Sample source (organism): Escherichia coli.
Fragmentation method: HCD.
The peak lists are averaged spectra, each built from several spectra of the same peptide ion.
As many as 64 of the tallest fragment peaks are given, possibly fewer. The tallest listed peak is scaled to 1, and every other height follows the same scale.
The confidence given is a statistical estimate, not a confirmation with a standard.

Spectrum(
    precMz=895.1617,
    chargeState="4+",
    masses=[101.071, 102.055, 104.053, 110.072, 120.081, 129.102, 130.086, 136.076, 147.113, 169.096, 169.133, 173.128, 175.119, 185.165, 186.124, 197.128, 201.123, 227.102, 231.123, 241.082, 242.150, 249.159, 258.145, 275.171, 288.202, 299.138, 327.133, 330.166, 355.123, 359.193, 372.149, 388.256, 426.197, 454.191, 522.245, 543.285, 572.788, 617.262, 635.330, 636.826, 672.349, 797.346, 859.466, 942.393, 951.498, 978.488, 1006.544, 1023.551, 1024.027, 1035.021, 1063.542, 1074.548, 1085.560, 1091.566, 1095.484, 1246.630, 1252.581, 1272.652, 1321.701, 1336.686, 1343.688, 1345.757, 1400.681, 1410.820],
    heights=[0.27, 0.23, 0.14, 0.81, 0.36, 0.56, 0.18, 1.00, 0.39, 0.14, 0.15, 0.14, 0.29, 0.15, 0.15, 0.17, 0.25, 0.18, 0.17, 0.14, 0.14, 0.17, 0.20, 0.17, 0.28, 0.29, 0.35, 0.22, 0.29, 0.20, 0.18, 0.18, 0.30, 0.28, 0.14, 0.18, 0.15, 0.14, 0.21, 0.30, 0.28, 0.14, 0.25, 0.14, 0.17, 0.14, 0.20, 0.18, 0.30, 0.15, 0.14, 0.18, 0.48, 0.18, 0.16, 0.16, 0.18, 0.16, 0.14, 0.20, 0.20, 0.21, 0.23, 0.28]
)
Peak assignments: 147.11 [y1 +K]; 859.47 [y8]; 1085.56 [y10 +PE]; 543.29 [y10++]; 1400.68 [y13 +PAM[+15.9949]]; 1095.48 [y19++]; 372.15 [b3 +QEN]; 797.35 [b6 +VYY]; 129.10 [y1-H2O]; 130.09 [y1-NH3]; 1336.69 [y13-CH4SO]; 241.08 [b2-NH3]; 355.12 [b3-NH3]; 454.19 [b4-NH3]; 617.26 [b5-NH3]; 942.39 [b7-H2O]; 101.07 [a1]; 426.20 [internal VYY]; 102.06 [immonium E]; 104.05 [immonium M]; 110.07 [immonium H]; 136.08 [immonium Y]
Best hit: QENVYYYITTLNEN[+0.9840]YHMPAM[+15.9949]PEGAEEGIRK, probability 0.45 / QENVYYYITTLN[+0.9840]ENYHMPAM[+15.9949]PEGAEEGIRK, probability 0.40